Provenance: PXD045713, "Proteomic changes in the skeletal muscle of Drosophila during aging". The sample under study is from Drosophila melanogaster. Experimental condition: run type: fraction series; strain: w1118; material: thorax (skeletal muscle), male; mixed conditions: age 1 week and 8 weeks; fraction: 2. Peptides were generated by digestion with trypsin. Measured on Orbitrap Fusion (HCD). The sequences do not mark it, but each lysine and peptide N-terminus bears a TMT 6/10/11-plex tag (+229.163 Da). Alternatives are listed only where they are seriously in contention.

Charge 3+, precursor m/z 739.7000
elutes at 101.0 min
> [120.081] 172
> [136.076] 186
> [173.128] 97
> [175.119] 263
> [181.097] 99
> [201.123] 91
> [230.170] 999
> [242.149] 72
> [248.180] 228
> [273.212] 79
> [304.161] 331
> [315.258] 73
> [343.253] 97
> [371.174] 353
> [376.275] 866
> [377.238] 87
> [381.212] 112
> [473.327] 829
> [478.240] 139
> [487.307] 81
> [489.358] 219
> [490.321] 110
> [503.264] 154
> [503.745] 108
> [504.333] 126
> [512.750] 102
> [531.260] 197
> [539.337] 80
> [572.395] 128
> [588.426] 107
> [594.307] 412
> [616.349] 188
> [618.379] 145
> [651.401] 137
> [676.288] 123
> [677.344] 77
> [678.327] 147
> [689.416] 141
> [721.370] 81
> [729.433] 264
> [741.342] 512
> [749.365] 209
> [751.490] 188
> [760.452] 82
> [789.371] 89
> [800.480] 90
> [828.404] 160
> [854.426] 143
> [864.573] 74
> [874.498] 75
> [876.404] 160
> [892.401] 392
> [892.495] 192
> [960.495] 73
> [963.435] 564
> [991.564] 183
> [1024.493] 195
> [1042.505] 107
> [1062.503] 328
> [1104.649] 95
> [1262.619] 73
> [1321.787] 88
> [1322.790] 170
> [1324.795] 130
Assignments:
230.170: intact tag
963.435: y8
741.342: b4
594.307: b3
304.161: y2
1062.503: y9
175.119: y1
1024.493: b7-H2O
136.076: imm(Y)
876.404: y7
854.426: b5
676.288: y5
1042.505: b7
789.371: y6
677.344: b4-CH4SO
1262.619: y11
Candidate: YSNM[+15.9949]LTSIVSSLQEDER
P(correct): 99%
Next best: none
Modified residues: oxidation on M4; Elemental formula: C90[13C]4H154N23[15N]O35S; Precursor error: -2.3 ppm; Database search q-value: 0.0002; Source protein: NAD(+) hydrolase sarm1 (Sarm, Q6IDD9); Location: 340-356; Organism: Drosophila melanogaster; Precursor neutral mass: 2216.078 Da